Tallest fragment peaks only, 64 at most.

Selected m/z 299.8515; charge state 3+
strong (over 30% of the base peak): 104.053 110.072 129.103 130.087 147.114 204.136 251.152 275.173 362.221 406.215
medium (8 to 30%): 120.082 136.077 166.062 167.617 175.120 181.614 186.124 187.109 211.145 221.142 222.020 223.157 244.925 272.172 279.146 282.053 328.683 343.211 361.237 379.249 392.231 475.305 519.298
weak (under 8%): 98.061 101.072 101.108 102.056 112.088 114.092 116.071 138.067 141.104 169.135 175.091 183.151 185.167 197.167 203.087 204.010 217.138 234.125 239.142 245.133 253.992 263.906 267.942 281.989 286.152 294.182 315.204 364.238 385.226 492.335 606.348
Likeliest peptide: KIHIMAGK, confident
PTMs: none
Error: +6.8 ppm
Matched intensity: 69%
Bond coverage: 7 of 7
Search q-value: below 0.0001
Neutral mass: 896.533 Da
Ion assignments: 101.108 a_1; 104.053 M immonium; 110.072 H immonium; 129.103 y_1-H2O; 130.087 y_1-NH3; 147.114 y_1; 175.091 internal MA-CO; 181.614 b_3-NH3++; 186.124 y_2-H2O; 187.109 y_2-NH3; 203.087 internal MA; 204.136 y_2; 217.138 internal IM-CO; 223.157 internal IH-CO; 245.133 internal IM; 251.152 internal IH; 275.173 y_3; 328.683 y_6++; 361.237 b_3-H2O; 362.221 b_3-NH3; 364.238 internal IHI; 379.249 b_3; 385.226 y_7++; 406.215 y_4; 475.305 b_4-NH3; 492.335 b_4; 519.298 y_5; 606.348 b_5-NH3

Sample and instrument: Sampled organism(s): Bombyx mori. Conditions of this sample: material: whole animal; time: egg, freshly laid (white); stage: egg. Proteolysis was carried out with trypsin. How were the spectra acquired? On Orbitrap Exploris 480, using HCD.